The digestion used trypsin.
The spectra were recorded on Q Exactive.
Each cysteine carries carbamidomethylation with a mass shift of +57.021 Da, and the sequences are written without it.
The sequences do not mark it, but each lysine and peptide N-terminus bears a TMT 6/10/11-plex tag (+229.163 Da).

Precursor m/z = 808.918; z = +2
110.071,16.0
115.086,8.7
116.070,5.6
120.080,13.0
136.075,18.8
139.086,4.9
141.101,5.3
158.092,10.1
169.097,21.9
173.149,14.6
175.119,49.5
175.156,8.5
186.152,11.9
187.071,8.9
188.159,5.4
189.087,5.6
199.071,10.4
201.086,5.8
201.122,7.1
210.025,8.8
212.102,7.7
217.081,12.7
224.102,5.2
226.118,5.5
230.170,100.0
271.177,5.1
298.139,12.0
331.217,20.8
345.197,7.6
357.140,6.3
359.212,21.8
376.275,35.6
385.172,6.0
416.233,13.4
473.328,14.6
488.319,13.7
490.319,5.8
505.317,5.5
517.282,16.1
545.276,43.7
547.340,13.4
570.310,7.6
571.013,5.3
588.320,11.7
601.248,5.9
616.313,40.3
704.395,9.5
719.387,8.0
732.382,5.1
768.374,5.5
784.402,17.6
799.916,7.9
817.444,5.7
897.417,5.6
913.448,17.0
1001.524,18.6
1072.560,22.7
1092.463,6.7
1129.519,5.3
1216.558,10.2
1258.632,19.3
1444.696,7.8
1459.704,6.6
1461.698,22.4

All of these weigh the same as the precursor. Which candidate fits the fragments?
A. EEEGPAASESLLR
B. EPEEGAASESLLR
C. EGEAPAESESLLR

Select C (EGEAPAESESLLR). Looking at matched b and y ions, we get 8 for A, 8 for B and 14 for C.

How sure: 0.99
Fragment matches:
m/z 230.170: cleaved tag
m/z 175.119: y1
m/z 545.276: b3
m/z 616.313: b4
m/z 1072.560: y10
m/z 169.097: int(AP)
m/z 359.212: b1
m/z 331.217: a1
m/z 1258.632: y12
m/z 1001.524: y9
m/z 784.402: b6
m/z 913.448: b7
m/z 517.282: a3
m/z 488.319: y4
m/z 416.233: b2
m/z 217.081: int(ES)
m/z 298.139: int(EAP)
m/z 588.320: a4
m/z 199.071: int(ES-H2O)
m/z 1216.558: b10
m/z 158.092: y1-NH3
m/z 704.395: y6
m/z 187.071: int(GE)
m/z 799.916: prec-H2O++
m/z 201.122: int(SL)
m/z 385.172: int(PAES)
m/z 601.248: int(PAESES)
m/z 201.086: int(EA)
m/z 189.087: int(ES-CO)
m/z 141.101: int(AP-CO)
m/z 1129.519: b9
m/z 271.177: y2-NH3